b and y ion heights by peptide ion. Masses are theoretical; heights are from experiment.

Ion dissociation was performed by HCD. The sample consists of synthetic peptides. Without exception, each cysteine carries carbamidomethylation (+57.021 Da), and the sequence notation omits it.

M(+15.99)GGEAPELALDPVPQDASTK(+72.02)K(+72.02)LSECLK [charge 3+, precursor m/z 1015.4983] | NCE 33
147.1128 92 y1
205.0641 42 b2
260.1969 32 y2
391.1282 35 b4
462.1653 50 b5
801.3447 81 b8
872.3818 100 b9
1100.4928 48 b11
1296.6140 29 b13

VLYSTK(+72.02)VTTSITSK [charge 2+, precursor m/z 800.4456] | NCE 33
147.1128 13 y1
213.1598 87 b2
234.1448 15 y2
335.1925 45 y3
376.2231 13 b3
448.2766 14 y4
463.2551 5 b4
518.7979 7 y9++
535.3086 23 y5
569.3217 8 y10++
636.3563 32 y6
694.3694 5 y12++
737.4039 100 y7
764.4189 4 b6
836.4724 97 y8
1036.5885 53 y9
1137.6361 45 y10
1224.6682 78 y11
1387.7314 50 y12
1500.8156 6 y13

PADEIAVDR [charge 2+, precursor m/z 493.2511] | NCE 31
169.0972 37 b2
175.1190 100 y1
284.1241 19 b3
290.1459 5 y2
389.2143 5 y3
409.2061 2 y7++
413.1667 13 b4
460.2514 17 y4
526.2507 3 b5
573.3355 11 y5
597.2878 1 b6
702.3781 8 y6
817.4050 12 y7
888.4421 6 y8